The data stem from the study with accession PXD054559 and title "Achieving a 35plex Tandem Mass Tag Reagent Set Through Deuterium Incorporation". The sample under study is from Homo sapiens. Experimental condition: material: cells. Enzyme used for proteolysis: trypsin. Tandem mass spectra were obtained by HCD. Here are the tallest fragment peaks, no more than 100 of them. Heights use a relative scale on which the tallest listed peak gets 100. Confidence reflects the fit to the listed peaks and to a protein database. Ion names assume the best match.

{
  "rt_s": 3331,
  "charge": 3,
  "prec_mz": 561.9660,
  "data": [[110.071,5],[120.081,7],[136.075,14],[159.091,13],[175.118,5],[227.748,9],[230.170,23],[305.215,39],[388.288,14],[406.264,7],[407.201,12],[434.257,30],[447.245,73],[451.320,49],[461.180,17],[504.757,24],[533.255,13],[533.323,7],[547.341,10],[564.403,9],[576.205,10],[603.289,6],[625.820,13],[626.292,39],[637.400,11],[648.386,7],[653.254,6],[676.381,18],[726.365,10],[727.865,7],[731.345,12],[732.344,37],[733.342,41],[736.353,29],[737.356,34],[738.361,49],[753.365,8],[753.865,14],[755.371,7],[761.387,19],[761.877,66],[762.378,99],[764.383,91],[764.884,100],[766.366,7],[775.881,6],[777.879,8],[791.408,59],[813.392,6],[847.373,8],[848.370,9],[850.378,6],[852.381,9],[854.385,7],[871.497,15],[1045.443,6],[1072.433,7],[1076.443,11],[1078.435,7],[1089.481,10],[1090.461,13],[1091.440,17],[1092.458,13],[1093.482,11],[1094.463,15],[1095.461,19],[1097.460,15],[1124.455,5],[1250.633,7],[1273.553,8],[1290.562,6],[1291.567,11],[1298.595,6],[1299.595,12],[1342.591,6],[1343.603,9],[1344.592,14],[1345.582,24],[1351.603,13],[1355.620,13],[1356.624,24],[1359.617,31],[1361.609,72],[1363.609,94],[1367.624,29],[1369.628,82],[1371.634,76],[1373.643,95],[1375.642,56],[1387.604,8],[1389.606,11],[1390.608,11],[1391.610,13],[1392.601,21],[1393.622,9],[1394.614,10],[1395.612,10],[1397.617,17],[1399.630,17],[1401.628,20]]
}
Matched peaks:
451.320: y1
305.215: cleaved tag
434.257: b1
504.757: y5^2
676.381: b3
871.497: y4
136.075: imm. Y
625.820: y7^2
159.091: imm. W
637.400: y2
547.341: b2
1250.633: y7
406.264: a1
648.386: a3
813.392: b4
Peptide: [TMTpro]-ELEDAYWK[TMTpro], carrying a sodium ion in place of a proton (+21.982 Da) at an undetermined site (confidence 0.40)
Precursor neutral mass: 1682.876 Da